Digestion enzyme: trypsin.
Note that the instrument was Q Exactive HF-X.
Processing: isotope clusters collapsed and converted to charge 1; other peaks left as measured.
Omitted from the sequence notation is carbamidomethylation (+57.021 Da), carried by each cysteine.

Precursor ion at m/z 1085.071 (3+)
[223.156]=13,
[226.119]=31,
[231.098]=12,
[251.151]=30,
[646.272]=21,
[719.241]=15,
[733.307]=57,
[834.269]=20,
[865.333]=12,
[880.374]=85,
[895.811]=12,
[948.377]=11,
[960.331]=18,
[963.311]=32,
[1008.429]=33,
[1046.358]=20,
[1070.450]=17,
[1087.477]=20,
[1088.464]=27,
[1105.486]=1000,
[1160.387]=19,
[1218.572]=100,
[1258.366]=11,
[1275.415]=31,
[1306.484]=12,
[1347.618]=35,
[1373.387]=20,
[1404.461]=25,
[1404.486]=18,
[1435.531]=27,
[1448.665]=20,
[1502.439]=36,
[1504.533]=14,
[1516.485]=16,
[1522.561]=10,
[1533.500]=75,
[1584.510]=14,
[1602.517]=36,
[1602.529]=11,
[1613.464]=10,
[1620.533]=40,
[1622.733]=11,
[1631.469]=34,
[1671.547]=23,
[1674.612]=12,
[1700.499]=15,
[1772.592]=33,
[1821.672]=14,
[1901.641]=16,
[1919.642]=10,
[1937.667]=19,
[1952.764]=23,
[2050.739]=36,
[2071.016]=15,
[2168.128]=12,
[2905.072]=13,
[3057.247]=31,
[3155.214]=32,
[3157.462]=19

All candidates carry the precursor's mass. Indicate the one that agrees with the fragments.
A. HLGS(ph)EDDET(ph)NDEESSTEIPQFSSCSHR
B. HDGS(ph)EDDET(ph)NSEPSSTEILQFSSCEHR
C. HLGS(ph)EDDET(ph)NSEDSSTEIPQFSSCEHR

A
Matched b and y ion counts: 17 for A, 0 for B and 5 for C.

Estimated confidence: 99%
Peak labels:
a2 223.156
int PQ 226.119
int TE 231.098
b2 251.151
y5 646.272
b6 719.241
y6 733.307
b7 834.269
b8-98 865.333
y7 880.374
b8 963.311
y8 1008.429
b9-98 1046.358
y9-18 1087.477
y9-17 1088.464
y9 1105.486
b10-98 1160.387
y10 1218.572
b10 1258.366
b11-98 1275.415
y11 1347.618
b11 1373.387
b12-98 1404.461
y12 1448.665
b12 1502.439
b13-98 1533.500
b13-18 1613.464
b14-98 1620.533
y14 1622.733
b13 1631.469
b14-18 1700.499
b17-98 1937.667
b18-98 2050.739
y25-98 2905.072